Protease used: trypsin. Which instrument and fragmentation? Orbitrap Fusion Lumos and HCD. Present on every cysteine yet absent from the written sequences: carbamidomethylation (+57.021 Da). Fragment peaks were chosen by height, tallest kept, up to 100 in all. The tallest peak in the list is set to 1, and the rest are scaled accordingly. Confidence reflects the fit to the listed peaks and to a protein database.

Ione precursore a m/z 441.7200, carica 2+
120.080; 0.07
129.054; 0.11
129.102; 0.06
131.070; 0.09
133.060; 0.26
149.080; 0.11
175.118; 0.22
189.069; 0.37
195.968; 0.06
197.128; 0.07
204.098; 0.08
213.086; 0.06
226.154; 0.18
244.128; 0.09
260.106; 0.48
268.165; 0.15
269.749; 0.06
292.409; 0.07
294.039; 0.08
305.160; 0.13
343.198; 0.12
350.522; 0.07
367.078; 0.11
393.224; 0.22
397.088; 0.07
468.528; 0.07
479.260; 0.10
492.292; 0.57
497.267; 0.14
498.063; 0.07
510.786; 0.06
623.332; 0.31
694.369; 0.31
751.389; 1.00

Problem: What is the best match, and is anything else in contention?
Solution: MGAMVAFR
Certainty: very strong, 99%
Not ruled out: none found

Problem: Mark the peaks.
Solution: 120.08 -> F immonium, 175.12 -> y1, 189.07 -> b2, 260.11 -> b3, 305.16 -> y2-NH3, 393.22 -> y3, 492.29 -> y4, 623.33 -> y5, 694.37 -> y6, 751.39 -> y7

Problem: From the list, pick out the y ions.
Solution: y1, y3, y4, y5, y6 and y7.